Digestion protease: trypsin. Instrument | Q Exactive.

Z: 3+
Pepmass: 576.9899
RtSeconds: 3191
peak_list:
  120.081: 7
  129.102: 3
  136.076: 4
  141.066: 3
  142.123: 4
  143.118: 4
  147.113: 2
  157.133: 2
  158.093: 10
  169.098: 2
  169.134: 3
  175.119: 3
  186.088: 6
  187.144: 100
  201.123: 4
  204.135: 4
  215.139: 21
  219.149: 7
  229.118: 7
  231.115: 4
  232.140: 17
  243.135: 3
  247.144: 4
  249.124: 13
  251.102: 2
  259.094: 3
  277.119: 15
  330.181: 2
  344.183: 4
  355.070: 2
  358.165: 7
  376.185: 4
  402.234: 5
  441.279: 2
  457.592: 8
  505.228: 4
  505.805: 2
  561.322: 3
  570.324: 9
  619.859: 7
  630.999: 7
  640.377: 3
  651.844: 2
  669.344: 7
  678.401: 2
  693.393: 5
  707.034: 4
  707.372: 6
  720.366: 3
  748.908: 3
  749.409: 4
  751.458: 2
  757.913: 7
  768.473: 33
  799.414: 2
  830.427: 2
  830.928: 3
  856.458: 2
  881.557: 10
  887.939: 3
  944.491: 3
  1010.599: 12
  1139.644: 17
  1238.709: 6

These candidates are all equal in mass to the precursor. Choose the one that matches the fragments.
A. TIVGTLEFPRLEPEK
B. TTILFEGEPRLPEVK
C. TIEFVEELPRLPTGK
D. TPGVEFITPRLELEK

C: TIEFVEELPRLPTGK.

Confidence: high, 99%
Interpreted peaks:
120.081 → immonium F
129.102 → y1-H2O+
147.113 → y1+
187.144 → a2+
201.123 → internal VE-CO
204.135 → y2+
215.139 → b2+
219.149 → internal FV-CO
229.118 → internal VE
243.135 → internal IE
247.144 → internal FV
249.124 → internal EF-CO
259.094 → internal EE
277.119 → internal EF
344.183 → b3+
376.185 → internal EFV
402.234 → y4+
441.279 → y8++
505.228 → internal EFVE
505.805 → y9++
561.322 → y10-H2O++
570.324 → y10++
619.859 → y11++
693.393 → y12++
748.908 → y13-H2O++
749.409 → y13-H2O++ M+1
757.913 → y13++
768.473 → y7+
881.557 → y8+
1010.599 → y9+
1139.644 → y10+
1238.709 → y11+